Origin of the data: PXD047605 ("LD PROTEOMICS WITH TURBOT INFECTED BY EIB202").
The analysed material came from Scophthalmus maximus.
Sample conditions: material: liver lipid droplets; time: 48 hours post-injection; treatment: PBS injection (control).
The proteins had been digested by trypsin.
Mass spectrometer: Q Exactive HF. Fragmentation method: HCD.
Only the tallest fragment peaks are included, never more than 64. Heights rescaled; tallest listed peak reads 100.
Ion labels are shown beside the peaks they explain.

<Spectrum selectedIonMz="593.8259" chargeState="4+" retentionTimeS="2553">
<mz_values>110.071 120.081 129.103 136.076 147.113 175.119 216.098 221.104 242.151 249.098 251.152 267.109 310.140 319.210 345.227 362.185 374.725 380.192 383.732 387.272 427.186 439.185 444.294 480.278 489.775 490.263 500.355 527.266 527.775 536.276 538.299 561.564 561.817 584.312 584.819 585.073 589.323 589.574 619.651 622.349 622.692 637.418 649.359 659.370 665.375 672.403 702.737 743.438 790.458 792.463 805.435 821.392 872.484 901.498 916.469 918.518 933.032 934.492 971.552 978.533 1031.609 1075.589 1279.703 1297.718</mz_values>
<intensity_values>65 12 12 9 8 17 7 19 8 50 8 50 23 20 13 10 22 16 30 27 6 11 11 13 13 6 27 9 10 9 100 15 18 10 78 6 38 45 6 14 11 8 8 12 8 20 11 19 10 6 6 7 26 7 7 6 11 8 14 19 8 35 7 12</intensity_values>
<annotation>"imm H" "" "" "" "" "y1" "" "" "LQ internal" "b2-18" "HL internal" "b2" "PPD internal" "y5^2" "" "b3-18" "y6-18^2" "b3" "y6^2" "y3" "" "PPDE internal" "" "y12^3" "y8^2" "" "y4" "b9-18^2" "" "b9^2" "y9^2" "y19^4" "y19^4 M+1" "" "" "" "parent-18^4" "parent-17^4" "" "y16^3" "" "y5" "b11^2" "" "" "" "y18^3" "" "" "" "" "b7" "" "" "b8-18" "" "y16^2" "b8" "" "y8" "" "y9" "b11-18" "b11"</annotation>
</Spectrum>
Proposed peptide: EHLQAQNLHLLPPDEHILVR, probability 99%
Monoisotopic mass: 2371.2761 Da; Mass error: -0.7 ppm; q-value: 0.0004; Observed mass: 2371.274 Da; Peptide ends: one end was not made by the enzyme; Residues the ladder does not order: A5-N7, P13-D14, L18-V19